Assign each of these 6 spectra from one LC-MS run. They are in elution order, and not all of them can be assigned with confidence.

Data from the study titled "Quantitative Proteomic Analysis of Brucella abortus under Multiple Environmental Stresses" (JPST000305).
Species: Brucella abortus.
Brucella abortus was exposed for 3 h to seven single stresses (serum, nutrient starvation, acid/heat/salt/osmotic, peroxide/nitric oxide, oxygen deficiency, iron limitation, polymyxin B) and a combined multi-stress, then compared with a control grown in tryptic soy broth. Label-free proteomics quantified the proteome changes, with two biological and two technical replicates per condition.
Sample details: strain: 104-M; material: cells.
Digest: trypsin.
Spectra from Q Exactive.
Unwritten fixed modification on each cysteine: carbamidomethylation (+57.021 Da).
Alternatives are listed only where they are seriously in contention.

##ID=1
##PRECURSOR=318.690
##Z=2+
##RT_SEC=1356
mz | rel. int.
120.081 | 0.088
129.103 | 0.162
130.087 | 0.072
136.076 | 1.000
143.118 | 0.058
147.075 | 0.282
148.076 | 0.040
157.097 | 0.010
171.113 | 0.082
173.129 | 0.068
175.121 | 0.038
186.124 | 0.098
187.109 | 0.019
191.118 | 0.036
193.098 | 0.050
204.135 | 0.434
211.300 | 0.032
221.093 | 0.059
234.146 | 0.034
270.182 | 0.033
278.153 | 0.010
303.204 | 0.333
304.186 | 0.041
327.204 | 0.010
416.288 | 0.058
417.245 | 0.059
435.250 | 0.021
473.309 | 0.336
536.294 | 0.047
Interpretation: no reliable match

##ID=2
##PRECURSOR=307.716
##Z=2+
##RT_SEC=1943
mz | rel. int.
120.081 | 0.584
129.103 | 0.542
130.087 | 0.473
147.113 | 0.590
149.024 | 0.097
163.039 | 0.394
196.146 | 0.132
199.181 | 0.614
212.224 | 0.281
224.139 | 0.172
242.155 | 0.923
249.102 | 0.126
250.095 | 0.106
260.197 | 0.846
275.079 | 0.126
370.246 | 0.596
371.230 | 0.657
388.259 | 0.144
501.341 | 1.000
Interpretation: none found

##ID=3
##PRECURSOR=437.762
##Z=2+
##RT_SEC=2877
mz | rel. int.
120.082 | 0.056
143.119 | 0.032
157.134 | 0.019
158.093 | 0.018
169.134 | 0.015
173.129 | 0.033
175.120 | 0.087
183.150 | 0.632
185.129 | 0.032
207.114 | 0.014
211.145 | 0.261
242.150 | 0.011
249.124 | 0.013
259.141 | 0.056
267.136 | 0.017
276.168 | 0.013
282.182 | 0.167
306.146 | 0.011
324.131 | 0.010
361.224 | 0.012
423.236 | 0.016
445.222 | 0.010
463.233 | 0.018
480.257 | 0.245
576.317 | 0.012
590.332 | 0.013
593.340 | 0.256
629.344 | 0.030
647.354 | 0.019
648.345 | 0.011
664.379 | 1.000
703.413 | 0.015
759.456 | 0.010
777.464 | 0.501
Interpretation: PLALGFTR
P(correct): 0.90
Alternatives: none in contention
Marked peaks:
120.082	imm(F)
157.134	internal-LA-CO
158.093	y1-NH3
175.120	y1
183.150	a2
185.129	internal-LA
211.145	b2
242.150	internal-ALG
249.124	internal-FT
259.141	y2-NH3
276.168	y2
282.182	b3
306.146	internal-GFT
423.236	y3
463.233	y4-NH3
480.257	y4
576.317	y5-NH3
593.340	y5
647.354	y6-NH3
664.379	y6
759.456	y7-H2O
777.464	y7

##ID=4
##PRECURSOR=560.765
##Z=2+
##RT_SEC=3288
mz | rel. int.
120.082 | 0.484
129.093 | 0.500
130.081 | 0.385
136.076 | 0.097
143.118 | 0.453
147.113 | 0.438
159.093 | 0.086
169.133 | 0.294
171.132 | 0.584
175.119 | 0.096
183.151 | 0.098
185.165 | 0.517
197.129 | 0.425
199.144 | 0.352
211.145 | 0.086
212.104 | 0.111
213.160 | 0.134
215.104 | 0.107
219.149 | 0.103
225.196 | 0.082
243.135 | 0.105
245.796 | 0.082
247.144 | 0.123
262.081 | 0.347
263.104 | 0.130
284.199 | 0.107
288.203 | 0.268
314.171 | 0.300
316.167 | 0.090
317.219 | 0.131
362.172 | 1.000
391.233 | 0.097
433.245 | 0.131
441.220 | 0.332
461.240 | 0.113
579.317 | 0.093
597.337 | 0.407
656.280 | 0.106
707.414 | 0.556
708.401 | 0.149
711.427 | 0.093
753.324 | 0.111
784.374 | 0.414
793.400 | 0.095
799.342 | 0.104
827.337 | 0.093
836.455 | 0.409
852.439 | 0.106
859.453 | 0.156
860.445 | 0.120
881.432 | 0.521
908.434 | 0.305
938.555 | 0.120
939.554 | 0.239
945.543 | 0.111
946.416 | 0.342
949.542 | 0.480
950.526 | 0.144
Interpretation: no confident match

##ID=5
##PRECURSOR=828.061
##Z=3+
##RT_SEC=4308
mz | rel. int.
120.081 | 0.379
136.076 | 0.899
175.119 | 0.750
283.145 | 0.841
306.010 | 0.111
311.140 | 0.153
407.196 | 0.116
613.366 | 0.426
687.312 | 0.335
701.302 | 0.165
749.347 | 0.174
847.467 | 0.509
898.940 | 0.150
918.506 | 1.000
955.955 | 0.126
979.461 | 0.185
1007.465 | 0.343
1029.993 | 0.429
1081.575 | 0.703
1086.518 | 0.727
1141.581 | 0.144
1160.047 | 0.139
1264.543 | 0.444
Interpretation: no confident match

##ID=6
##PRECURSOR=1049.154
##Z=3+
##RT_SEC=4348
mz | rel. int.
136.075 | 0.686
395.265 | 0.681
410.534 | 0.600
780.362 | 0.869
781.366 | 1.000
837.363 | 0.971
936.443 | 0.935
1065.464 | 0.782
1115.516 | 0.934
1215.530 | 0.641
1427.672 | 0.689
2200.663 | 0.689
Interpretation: LLSVLEDDDDVQNVYTNFEVSDEVMEK
P(correct): 0.60
Alternatives: none of these [0.40]
Marked peaks:
136.075	imm(Y)
395.265	b4-H2O
837.363	y7
936.443	y8
1065.464	y9
1115.516	b10